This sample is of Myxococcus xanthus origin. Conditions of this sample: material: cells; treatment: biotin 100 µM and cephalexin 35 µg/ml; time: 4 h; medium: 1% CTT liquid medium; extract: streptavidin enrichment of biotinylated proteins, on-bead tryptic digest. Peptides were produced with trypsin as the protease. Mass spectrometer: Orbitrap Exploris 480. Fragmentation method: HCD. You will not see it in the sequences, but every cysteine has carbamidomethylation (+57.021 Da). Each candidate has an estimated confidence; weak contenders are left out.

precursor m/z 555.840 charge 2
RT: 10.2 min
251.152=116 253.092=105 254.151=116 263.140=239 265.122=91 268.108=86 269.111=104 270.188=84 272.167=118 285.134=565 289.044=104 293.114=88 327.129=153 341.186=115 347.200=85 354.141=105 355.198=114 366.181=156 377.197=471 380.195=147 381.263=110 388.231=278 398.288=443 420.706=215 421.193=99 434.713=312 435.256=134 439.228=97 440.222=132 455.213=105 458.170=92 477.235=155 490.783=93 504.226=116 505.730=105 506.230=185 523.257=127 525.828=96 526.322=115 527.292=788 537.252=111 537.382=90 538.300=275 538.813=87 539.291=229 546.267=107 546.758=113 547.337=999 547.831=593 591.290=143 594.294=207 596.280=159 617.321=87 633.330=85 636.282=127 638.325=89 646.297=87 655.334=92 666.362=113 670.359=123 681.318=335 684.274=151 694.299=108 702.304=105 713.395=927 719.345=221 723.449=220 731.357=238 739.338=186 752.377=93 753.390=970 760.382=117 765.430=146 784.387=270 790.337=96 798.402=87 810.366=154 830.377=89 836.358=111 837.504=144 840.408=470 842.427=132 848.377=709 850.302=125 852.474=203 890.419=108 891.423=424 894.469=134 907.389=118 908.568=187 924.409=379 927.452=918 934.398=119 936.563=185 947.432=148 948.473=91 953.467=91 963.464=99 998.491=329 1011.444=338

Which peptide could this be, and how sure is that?
LKRPVENVR (prob. 0.98)

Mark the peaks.
381.263 [b3-17], 388.231 [y3], 398.288 [b3], 435.256 [y7^2], 490.783 [y8-17^2], 713.395 [y6], 723.449 [b6], 852.474 [y7-17], 908.568 [a8], 936.563 [b8]
Probably mixed in: IHSDCAANQQVTYR, 3+, precursor 554.93. Ions: 251.152 [b2], 439.228 [y3], 538.300 [y4], 666.362 [y5], 684.274 [b6]